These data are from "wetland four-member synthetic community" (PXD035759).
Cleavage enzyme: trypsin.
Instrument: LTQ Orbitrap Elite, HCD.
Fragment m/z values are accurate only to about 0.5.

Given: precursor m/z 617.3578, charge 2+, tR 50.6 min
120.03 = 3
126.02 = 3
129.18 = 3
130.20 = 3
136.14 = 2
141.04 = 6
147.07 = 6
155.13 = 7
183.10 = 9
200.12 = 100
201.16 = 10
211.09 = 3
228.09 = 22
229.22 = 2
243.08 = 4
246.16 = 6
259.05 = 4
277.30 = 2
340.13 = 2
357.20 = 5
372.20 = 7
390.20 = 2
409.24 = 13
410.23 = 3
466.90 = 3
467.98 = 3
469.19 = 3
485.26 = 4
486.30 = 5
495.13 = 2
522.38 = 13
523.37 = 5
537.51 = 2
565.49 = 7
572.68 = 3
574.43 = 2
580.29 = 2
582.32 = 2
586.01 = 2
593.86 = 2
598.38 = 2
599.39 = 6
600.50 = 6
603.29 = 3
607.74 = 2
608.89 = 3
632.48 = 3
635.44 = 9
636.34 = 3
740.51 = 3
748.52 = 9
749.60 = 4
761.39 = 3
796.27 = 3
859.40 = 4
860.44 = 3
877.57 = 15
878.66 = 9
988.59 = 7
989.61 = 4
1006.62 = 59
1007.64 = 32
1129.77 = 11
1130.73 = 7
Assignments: 147.07 y1 +K, 246.16 y2 +V, 409.24 y3 +Y, 522.38 y4 +L, 635.44 y5 +I, 748.52 y6 +L, 877.57 y7 +E, 1006.62 y8 +E, 228.09 b2 +NI, 357.20 b3 +E, 486.30 b4 +E, 599.39 b5 +L, 129.18 y1-H2O, 130.20 y1-NH3, 211.09 b2-NH3, 340.13 b3-NH3, 469.19 b4-NH3, 582.32 b5-NH3, 200.12 a2, 136.14 imm Y, 410.23 y3 isotope, 523.37 y4 isotope, 636.34 y5 isotope, 749.60 y6 isotope, 878.66 y7 isotope, 1007.64 y8 isotope
Peptide call: NIEELILYVK (confidence 99%)
Formula: C58H96N12O17
Share of listed intensity explained: 69%
Bond coverage: 8 of 9
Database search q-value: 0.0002
From protein: Flavodoxin domain-containing protein (Ccel_0634, B8I791)
Protein positions: 165-174
Residues the ladder does not order: N1-I2